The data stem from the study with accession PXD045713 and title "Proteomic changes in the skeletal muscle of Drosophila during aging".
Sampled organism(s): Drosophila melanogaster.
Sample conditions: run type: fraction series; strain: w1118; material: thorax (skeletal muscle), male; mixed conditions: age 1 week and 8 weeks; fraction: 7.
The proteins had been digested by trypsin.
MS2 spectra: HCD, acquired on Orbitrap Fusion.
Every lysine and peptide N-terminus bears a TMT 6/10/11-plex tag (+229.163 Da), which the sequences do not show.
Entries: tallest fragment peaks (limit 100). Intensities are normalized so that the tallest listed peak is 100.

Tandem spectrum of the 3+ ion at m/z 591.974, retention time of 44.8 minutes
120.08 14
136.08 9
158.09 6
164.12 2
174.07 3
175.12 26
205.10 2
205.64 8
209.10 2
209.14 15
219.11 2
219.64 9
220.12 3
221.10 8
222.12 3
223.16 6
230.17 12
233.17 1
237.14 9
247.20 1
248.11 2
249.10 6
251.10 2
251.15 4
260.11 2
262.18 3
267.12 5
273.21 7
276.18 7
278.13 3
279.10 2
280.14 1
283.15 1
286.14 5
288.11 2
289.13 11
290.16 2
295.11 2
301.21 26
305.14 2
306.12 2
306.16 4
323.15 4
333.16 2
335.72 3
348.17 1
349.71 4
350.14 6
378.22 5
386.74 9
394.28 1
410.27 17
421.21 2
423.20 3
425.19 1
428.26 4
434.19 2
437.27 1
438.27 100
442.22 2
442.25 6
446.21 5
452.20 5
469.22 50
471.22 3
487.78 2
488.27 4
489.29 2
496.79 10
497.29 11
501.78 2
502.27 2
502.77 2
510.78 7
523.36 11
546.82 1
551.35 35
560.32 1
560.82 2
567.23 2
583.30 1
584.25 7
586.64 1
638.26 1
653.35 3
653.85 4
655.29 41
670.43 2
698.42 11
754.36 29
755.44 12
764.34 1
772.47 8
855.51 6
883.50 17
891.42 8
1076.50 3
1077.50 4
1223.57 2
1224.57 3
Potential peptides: {"AHIFGQHVADYMR": "near certain"}
Theoretical neutral mass: 1772.8983 Da
Explained intensity: 82%
Bond coverage: 12 of 12
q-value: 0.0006
Organism: Drosophila melanogaster
Residues the ladder does not order: none
Fragment annotation: b(2) at 438.27, y(3) at 469.22, y(5) at 655.29, b(3) at 551.35, y(6) at 754.36, b(1) at 301.21, y(1) at 175.12, b(6) at 883.50, a(2) at 410.27, HV-CO internal at 209.14, F immonium at 120.08, tag ion at 230.17, b(5) at 755.44, a(3) at 523.36, y(2)-NH3 at 289.13, b(4) at 698.42, Y immonium at 136.08, HV internal at 237.14, b(2)^2+ at 219.64, y(7) at 891.42, y(4) at 584.25, a(1) at 273.21, b(7)^2+ at 510.78, b(3)^2+ at 276.18, a(6) at 855.51, ADY internal at 350.14, y(1)-NH3 at 158.09, b(6)^2+ at 442.25, HI-CO internal at 223.16, VAD internal at 286.14, y(7)^2+ at 446.21, b(5)^2+ at 378.22, y(3)-NH3 at 452.20, YM-CO internal at 267.12, GQH internal at 323.15, b(10)^2+ isotope at 653.85, HI internal at 251.15, y(2) at 306.16, b(4)^2+ at 349.71, y(9) isotope at 1077.50, HVAD internal at 423.20, y(9) at 1076.50, b(10)^2+ at 653.35, DY-CO internal at 251.10, a(4) at 670.43, FG internal at 205.10, DY internal at 279.10, YM internal at 295.11, b(7)-NH3^2+ isotope at 502.77, b(7)-NH3^2+ at 502.27, y(4)-NH3 at 567.23, y(10) at 1223.57, b(7)-H2O^2+ at 501.78, FGQ internal at 333.16, b(8)^2+ isotope at 560.82, y(5)-NH3 at 638.26, b(8)^2+ at 560.32